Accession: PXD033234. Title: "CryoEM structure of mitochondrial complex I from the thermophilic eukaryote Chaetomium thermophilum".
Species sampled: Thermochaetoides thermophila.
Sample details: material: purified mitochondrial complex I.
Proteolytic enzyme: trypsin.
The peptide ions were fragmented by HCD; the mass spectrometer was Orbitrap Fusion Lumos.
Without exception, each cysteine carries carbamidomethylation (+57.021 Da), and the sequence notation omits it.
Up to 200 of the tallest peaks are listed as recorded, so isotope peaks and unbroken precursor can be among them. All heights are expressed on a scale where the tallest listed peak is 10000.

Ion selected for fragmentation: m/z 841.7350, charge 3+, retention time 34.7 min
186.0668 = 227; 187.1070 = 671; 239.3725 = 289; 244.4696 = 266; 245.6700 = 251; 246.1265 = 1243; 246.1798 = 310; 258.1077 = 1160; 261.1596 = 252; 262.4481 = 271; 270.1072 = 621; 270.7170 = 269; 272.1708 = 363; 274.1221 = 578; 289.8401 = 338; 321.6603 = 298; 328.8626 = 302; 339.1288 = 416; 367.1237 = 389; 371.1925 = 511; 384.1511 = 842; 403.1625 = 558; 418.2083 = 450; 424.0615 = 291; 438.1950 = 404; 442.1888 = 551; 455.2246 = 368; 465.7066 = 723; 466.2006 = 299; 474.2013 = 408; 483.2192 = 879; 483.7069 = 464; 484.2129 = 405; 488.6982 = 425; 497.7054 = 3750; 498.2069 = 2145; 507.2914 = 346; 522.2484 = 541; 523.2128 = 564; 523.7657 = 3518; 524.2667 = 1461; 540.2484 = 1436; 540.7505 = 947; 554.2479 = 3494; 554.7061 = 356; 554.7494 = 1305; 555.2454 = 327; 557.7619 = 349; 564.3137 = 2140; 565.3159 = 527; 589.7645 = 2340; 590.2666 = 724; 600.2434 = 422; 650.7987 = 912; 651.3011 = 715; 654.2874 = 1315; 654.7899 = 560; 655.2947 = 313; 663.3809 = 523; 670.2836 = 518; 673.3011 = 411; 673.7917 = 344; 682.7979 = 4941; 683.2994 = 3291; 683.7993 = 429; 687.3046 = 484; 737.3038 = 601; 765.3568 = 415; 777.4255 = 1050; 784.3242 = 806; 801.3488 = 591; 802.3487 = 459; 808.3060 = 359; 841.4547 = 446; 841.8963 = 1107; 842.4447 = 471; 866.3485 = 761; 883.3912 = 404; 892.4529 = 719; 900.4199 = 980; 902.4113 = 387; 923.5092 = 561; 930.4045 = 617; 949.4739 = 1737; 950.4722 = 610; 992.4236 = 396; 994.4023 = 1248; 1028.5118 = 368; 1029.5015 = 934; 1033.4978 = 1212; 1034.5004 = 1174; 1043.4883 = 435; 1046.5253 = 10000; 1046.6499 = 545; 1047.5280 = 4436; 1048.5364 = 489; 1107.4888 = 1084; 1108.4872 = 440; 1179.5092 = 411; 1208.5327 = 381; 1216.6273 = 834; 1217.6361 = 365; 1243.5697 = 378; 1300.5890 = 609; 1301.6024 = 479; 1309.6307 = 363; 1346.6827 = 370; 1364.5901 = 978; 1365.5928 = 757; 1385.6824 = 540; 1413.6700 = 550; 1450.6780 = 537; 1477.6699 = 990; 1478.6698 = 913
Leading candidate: SVEM(ox)HHEQLAEGLPGDNVGFNVK (almost certain)
Modifications: oxidation on M4 | Mass error: -1.1 ppm | Intensity explained: 71% | Bond coverage: 17 of 22 | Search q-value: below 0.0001 | Protein: Elongation factor 1-alpha (CTHT_0012210, G0S136) | Location: 290-312 | Organism: Chaetomium thermophilum | Order taken from the database: S1-V2, E3-H5, F20-N21, V22-K23
Assigned peaks: [(1046.5253, "y10"), (682.7979, "b12++"), (1047.5280, "y10 M+1"), (497.7054, "b8++"), (523.7657, "y10++"), (554.2479, "b9++"), (683.2994, "b12++ M+1"), (589.7645, "b10++"), (498.2069, "b8++ M+1"), (564.3137, "y5"), (949.4739, "y9"), (524.2667, "y10++ M+1"), (654.2874, "b11++"), (554.7494, "b9++ M+1"), (994.4023, "b8"), (258.1077, "internal EQ"), (1107.4888, "b9"), (777.4255, "y7"), (1477.6699, "b13"), (1364.5901, "b12"), (1029.5015, "y10-NH3"), (1478.6698, "b13 M+1"), (483.2192, "internal PGDNV"), (384.1511, "internal PGDN"), (1216.6273, "y12"), (866.3485, "b7"), (1365.5928, "b12 M+1"), (590.2666, "b10++ M+1"), (892.4529, "y8"), (187.1070, "b2"), (270.1072, "internal PGD"), (930.4045, "b8-CH4SO"), (950.4722, "y9 M+1"), (1300.5890, "b12-CH4SO"), (737.3038, "b6"), (654.7899, "b11++ M+1"), (1413.6700, "b13-CH4SO"), (565.3159, "y5 M+1"), (663.3809, "y6"), (371.1925, "internal EQL"), (1048.5364, "y10 M+2"), (1301.6024, "b12-CH4SO M+1"), (802.3487, "b7-CH4SO"), (418.2083, "internal NVGF"), (1108.4872, "b9 M+1"), (1043.4883, "b9-CH4SO"), (683.7993, "b12++ M+2"), (488.6982, "b8-H2O++"), (600.2434, "b5"), (673.3011, "b6-CH4SO"), (1243.5697, "b11-CH4SO"), (1028.5118, "y10-H2O"), (1217.6361, "y12 M+1"), (507.2914, "y4"), (673.7917, "b12-H2O++"), (655.2947, "b11++ M+2"), (246.1798, "y2")]